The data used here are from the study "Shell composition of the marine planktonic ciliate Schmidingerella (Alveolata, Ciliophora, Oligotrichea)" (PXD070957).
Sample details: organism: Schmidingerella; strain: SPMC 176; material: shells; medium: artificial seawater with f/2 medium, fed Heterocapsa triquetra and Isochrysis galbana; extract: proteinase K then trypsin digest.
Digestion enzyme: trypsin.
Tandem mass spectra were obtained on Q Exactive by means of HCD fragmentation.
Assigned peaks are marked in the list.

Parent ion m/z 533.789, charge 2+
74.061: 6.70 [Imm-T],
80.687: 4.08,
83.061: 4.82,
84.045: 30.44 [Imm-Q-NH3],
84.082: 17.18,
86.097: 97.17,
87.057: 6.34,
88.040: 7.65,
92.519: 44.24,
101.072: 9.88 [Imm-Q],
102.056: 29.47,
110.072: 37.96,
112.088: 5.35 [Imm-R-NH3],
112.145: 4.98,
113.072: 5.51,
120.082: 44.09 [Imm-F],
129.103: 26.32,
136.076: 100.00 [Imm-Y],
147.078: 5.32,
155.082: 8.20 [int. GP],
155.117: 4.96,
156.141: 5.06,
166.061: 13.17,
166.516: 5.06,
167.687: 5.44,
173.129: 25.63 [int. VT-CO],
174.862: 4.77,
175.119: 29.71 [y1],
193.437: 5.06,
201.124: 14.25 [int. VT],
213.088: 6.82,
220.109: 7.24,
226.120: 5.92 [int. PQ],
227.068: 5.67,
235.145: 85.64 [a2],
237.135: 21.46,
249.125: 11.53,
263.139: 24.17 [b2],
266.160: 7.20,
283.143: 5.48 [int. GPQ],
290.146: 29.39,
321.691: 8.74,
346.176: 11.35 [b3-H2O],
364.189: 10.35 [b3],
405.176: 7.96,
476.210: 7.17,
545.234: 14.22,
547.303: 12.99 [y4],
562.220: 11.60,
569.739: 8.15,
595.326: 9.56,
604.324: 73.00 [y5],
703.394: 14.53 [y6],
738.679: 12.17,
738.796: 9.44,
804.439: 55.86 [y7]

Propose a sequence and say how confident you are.
1. YVTVGPQFR 0.99

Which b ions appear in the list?
b2 and b3.

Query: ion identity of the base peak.
m/z 136.076 corresponds to Imm-Y, i.e. the immonium ion of tyrosine.